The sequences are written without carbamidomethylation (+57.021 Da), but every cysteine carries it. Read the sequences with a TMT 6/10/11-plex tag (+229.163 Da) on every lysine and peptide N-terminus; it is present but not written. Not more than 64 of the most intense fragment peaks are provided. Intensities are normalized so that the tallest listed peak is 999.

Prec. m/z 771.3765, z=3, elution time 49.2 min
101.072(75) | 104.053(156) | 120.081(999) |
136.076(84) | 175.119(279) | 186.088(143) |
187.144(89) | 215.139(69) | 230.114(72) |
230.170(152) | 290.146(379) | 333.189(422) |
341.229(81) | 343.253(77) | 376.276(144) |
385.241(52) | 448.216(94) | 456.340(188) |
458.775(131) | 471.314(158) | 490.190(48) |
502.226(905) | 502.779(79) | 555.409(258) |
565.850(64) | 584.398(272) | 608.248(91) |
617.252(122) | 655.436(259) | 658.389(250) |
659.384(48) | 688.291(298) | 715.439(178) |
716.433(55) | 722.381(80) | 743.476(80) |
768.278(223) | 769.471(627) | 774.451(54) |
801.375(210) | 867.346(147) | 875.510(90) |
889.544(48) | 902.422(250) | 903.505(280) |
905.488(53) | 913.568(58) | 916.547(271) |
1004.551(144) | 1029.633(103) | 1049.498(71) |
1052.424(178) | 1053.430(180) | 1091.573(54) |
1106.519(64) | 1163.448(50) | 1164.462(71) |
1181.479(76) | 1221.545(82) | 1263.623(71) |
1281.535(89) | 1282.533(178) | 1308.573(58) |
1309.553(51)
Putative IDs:
1. LLVCGMTSN[Deamidated]GFTIADPDDR (prob. 99%)
Monoisotopic mass: 2311.1027 Da | Mass error: +2.1 ppm | Share of listed intensity explained: 51% | Backbone bonds with an ion: 16 of 18 | Taxon: Rattus norvegicus | Order not fixed by the main ion series: G5-M6, P16-D17
Interpreted peaks:
101.072(75) (?) | 104.053(156) (immonium M) | 120.081(999) (immonium F) |
136.076(84) (?) | 175.119(279) (y1) | 186.088(143) (?) |
187.144(89) (internal-TI-CO) | 215.139(69) (internal-TI) | 230.114(72) (?) |
230.170(152) (intact tag) | 290.146(379) (y2) | 333.189(422) (?) |
341.229(81) (?) | 343.253(77) (b1) | 376.276(144) (?) |
385.241(52) (?) | 448.216(94) (?) | 456.340(188) (b2) |
458.775(131) (?) | 471.314(158) (?) | 490.190(48) (?) |
502.226(905) (y4) | 502.779(79) (?) | 555.409(258) (b3) |
565.850(64) (?) | 584.398(272) (?) | 608.248(91) (?) |
617.252(122) (y5) | 655.436(259) (?) | 658.389(250) (?) |
659.384(48) (?) | 688.291(298) (y6) | 715.439(178) (b4) |
716.433(55) (?) | 722.381(80) (?) | 743.476(80) (?) |
768.278(223) (?) | 769.471(627) (?) | 774.451(54) (?) |
801.375(210) (y7) | 867.346(147) (?) | 875.510(90) (a6) |
889.544(48) (?) | 902.422(250) (y8) | 903.505(280) (b6) |
905.488(53) (?) | 913.568(58) (?) | 916.547(271) (?) |
1004.551(144) (b7) | 1029.633(103) (?) | 1049.498(71) (y9) |
1052.424(178) (?) | 1053.430(180) (?) | 1091.573(54) (b8) |
1106.519(64) (y10) | 1163.448(50) (?) | 1164.462(71) (?) |
1181.479(76) (?) | 1221.545(82) (y11) | 1263.623(71) (b10) |
1281.535(89) (?) | 1282.533(178) (?) | 1308.573(58) (y12) |
1309.553(51) (?)

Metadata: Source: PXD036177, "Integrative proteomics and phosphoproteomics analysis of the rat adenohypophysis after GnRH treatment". The sample derives from Rattus norvegicus. Sample conditions: material: adenohypophysis; multiplexed conditions: negative control and GnRH (gonadorelin) treated. Digestion enzyme: trypsin. Fragmentation was carried out by HCD, with Q Exactive HF as the instrument.